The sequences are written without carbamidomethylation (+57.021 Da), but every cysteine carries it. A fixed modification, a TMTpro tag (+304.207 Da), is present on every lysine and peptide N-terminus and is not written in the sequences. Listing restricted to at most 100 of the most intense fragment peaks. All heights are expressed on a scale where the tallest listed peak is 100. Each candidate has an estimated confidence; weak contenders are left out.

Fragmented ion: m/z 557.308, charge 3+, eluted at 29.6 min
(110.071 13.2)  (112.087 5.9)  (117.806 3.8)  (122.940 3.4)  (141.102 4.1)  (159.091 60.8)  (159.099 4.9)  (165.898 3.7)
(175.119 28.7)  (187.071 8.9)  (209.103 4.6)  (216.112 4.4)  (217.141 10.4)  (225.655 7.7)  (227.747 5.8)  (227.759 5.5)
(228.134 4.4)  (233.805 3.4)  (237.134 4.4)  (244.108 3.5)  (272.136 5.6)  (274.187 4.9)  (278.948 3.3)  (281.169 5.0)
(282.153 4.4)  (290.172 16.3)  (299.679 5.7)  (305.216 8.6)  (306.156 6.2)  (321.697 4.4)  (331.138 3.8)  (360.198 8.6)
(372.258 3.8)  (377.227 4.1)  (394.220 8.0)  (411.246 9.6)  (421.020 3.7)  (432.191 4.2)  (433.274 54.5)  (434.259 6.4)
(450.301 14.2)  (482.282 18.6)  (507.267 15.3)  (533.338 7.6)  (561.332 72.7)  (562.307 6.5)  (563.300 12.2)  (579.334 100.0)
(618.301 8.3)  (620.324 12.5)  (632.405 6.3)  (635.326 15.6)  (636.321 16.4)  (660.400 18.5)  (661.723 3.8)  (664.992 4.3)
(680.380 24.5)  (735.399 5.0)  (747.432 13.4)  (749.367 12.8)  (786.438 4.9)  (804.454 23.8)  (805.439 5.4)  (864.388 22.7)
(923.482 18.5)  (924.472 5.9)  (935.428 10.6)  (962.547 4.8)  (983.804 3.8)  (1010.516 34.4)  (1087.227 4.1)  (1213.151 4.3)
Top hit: QQVSGWTPAHVR 99%
Modified residues: only the fixed ones
Elemental formula: C68[13C]7H117N21[15N]2O20
Calculated monoisotopic mass: 1668.9021 Da
Intensity explained: 67%
Cleavages seen: 11 of 11
Source protein: Ribonuclease P protein subunit p38 (RPP38, P78345)
Taxon: Homo sapiens
Precursor neutral mass: 1668.902 Da
Order taken from the database: none
Assigned peaks:
110.07: H immonium
112.09: R-17 immonium
159.09: W immonium
175.12: y1
209.10: internal-AH
216.11: internal-GW-28
228.13: internal-QV
237.13: internal-HV
244.11: internal-GW
274.19: y2
290.17: y5^2
305.22: intact tag
306.16: internal-PAH
331.14: internal-SGW
394.22: y3-17
411.25: y3
432.19: internal-SGWT
433.27: b1
482.28: y4
533.34: a2
561.33: b2
562.31: y5-17
579.33: y5
632.41: a3
660.40: b3
680.38: y6
747.43: b4
786.44: b5-18
804.45: b5
923.48: y8
1010.52: y9

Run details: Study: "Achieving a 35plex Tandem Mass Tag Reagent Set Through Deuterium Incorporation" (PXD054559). The sample was taken from Homo sapiens. Conditions of this sample: material: cells. The protease used was trypsin. The data were collected using HCD fragmentation.